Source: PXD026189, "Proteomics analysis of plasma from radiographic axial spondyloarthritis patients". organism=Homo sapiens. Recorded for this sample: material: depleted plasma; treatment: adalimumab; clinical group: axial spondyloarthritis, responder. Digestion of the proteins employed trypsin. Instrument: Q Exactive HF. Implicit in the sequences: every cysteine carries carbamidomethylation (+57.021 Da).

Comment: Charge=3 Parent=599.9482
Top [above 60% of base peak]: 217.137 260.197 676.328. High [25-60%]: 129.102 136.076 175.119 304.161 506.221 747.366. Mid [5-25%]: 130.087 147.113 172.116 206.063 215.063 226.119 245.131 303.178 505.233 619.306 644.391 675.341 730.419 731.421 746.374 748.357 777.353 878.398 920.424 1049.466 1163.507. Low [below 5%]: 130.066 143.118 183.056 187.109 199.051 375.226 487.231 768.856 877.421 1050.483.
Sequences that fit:
  MLFDKNGNMAGISDQ[+0.9840]R 0.98
Modified residues: deamidation on Q15 | Error: +2.3 ppm | Backbone bonds with an ion: 10 of 15 | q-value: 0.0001 | Protein: Heparin cofactor 2 (SERPIND1, P05546) | Species: Homo sapiens | Order not fixed by the main ion series: M1-L2, F3-K5, G7-N8, S13-D14
Labelled peaks:
mz,ion
175.119,y(1)
304.161,y(2)
506.221,y(4)
619.306,y(5)
676.328,y(6)
747.366,y(7)
878.398,y(8)
1049.466,y(10)
1163.507,y(11)
777.353,y(14)++
245.131,b(2)
920.424,b(8)
217.137,a(2)